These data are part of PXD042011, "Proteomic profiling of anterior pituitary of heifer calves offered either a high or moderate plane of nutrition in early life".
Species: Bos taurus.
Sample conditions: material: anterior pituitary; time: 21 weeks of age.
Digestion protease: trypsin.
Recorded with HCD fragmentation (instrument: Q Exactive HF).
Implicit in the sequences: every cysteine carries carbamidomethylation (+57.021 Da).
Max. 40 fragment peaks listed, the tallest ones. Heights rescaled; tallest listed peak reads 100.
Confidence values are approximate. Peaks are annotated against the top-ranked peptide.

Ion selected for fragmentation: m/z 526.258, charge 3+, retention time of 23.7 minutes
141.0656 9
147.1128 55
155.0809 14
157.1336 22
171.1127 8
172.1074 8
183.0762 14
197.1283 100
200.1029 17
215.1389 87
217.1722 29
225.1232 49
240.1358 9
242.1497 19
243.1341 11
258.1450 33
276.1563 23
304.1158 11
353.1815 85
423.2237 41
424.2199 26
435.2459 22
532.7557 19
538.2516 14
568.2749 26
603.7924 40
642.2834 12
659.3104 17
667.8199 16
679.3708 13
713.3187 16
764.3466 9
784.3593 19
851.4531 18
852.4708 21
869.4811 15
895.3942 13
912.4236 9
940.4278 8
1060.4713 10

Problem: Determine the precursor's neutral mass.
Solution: Applying (m/z − 1.00728) × 3 yields 1575.752 Da.

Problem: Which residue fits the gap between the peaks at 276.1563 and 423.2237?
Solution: Gap 147.0674: phenylalanine (F), residue mass 147.0684.

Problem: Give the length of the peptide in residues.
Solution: It has 14 residues.

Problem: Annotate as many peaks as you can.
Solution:
y1: 147.1128
y2: 276.1563
y3: 423.2237
y4: 538.2516
y6: 764.3466
y9++: 532.7557
y10++: 568.2749
y11++: 603.7924
y12++: 667.8199
b2: 243.1341
y2-H2O: 258.1450
y12-NH3++: 659.3104
b2-H2O: 225.1232
b3-H2O: 353.1815
b4-H2O: 424.2199
a2: 215.1389
internal-QA-CO: 172.1074
internal-QA: 200.1029
internal-LQ: 242.1497

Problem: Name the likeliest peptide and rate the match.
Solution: ELQAAGRSPEDFEK
Certainty: 0.99
Next best: -

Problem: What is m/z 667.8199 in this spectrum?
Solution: The signal at m/z 667.8199 is annotated y12++: the last 12 residues (QAAGRSPEDFEK), charge 2+.

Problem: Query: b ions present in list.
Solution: b2.

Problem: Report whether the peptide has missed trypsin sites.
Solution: Cleavage did not occur after R7; the total is 1.